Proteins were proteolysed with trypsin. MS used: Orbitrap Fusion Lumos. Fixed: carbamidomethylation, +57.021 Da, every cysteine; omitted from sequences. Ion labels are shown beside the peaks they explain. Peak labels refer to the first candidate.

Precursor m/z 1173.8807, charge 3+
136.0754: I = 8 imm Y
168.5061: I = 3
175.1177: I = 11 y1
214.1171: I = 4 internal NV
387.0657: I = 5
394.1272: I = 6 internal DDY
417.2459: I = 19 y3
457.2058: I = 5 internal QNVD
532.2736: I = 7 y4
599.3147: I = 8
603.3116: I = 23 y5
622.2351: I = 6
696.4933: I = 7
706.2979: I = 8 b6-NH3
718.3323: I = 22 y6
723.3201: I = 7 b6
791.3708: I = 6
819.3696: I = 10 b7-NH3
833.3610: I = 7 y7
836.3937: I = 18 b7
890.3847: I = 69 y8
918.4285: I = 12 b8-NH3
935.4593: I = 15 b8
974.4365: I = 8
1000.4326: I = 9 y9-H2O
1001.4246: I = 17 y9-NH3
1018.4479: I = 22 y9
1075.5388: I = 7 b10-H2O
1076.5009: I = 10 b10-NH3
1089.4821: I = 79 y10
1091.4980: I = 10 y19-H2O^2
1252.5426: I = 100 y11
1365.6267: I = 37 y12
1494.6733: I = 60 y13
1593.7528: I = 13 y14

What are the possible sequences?
IAM[+15.9949]NYNIVGTVQNVDDYVEIYAQGDDADIER
Confidence in the match: very high

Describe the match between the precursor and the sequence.
Expected m/z 1173.8789; deviation +1.6 ppm.